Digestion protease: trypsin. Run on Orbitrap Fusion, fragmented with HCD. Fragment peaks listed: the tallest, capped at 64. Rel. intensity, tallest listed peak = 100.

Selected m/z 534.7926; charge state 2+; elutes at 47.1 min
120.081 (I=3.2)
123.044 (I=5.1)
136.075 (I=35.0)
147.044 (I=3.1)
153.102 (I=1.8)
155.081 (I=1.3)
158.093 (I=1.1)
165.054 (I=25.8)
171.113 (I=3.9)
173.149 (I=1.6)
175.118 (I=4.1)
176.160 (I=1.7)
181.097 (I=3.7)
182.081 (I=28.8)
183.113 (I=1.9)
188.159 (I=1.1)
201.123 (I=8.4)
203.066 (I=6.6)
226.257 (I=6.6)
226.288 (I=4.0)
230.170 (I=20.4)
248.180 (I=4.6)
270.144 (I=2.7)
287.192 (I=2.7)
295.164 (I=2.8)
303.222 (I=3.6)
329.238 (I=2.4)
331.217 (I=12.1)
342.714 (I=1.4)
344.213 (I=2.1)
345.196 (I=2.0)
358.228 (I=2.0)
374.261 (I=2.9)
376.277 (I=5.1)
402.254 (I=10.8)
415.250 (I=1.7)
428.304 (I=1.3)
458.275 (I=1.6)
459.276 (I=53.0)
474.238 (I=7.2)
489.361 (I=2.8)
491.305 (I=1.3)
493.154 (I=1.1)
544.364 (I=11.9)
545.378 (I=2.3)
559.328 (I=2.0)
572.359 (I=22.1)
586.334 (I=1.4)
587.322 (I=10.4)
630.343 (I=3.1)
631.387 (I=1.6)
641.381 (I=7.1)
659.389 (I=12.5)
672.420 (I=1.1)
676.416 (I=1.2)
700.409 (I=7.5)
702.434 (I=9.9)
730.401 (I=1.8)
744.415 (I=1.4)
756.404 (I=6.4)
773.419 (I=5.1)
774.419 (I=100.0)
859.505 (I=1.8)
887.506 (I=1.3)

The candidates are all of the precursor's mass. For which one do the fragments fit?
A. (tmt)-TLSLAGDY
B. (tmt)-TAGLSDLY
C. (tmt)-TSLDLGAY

B fits best. Compare the matched b and y ions: 3 for A, 9 for B and 3 for C.

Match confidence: 0.99
Assigned peaks: 774.419 (b(6)), 459.276 (b(3)), 136.075 (imm Y), 182.081 (y(1)), 572.359 (b(4)), 230.170 (whole tag), 659.389 (b(5)), 331.217 (b(1)), 544.364 (a(4)), 402.254 (b(2)), 201.123 (internal-LS), 641.381 (b(5)-H2O), 203.066 (internal-SD), 756.404 (b(6)-H2O), 171.113 (internal-GL), 303.222 (a(1)), 374.261 (a(2)), 295.164 (y(2)), 183.113 (internal-LS-H2O), 859.505 (a(7)), 887.506 (b(7))